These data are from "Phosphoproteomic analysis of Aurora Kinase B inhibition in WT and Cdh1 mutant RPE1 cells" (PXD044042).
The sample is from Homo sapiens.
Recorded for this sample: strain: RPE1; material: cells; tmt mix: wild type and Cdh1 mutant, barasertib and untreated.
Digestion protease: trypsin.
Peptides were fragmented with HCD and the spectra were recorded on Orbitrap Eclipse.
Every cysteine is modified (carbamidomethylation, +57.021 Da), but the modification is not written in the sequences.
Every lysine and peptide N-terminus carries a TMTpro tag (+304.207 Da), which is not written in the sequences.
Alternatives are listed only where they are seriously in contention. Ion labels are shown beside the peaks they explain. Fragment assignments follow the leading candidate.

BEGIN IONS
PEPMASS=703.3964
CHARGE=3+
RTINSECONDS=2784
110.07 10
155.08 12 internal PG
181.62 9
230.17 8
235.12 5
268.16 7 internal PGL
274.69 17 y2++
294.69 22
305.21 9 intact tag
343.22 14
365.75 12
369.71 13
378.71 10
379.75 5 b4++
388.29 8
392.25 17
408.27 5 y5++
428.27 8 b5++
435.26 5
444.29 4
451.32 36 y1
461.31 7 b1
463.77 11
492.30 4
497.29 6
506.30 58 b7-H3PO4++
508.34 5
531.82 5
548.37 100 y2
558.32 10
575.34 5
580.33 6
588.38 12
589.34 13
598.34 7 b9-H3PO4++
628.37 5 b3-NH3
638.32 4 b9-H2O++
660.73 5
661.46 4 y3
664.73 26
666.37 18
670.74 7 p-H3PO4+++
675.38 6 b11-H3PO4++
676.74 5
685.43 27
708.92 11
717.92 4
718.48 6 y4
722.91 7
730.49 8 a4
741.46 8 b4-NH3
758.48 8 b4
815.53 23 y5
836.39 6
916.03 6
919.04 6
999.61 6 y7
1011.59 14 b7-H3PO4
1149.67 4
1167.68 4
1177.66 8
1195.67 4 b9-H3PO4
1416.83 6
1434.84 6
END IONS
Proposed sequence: RPSLPSS[Phospho]PSPGLPK
Conf.: 90%
Competing matches: RPSLPS[Phospho]SPSPGLPK, 5%
PTMs: phosphorylation on S7 | Monoisotopic mass: 2107.1688 Da | Explained intensity: 50% | Bond coverage: 9 of 13 | Neutral mass: 2107.167 Da | Stretches of unproven order: P2-L4, S6-S7, P8-S9